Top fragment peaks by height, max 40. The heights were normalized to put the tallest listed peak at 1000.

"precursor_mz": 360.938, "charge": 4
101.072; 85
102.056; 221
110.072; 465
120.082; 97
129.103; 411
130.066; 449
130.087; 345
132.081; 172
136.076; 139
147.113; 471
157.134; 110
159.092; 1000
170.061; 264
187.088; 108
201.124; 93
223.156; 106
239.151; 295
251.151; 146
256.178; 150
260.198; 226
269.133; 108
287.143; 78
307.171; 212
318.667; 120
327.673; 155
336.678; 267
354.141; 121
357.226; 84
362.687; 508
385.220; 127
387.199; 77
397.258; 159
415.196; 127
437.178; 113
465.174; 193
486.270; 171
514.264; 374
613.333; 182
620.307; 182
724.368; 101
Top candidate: VREEWQSEHIK (high, 99%)
Modifications: none | Formula: C63H97N19O20 | Theoretical neutral mass: 1439.7157 Da | Explained intensity: 69% | From protein: Proline-serine-threonine phosphatase-interacting protein 2 (PSTPIP2, Q9H939) | Location: 201-211 | Species: Homo sapiens
Identified fragments:
m/z 147.113: y1
m/z 260.198: y2
m/z 397.258: y3
m/z 613.333: y5
m/z 307.171: y5++
m/z 256.178: b2
m/z 385.220: b3
m/z 514.264: b4
m/z 129.103: y1-H2O
m/z 130.087: y1-NH3
m/z 724.368: y6-NH3
m/z 362.687: y6-NH3++
m/z 239.151: b2-NH3
m/z 357.226: a3
m/z 486.270: a4
m/z 223.156: internal HI-CO
m/z 251.151: internal HI
m/z 354.141: internal SEH
m/z 415.196: internal REE
m/z 101.072: immonium Q
m/z 102.056: immonium E
m/z 110.072: immonium H
m/z 159.092: immonium W

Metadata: Taxonomy: Homo sapiens. Experimental condition: method: Q Exactive, LC-MS/MS. Proteins were subjected to digestion with trypsin. The fragmentation method was HCD.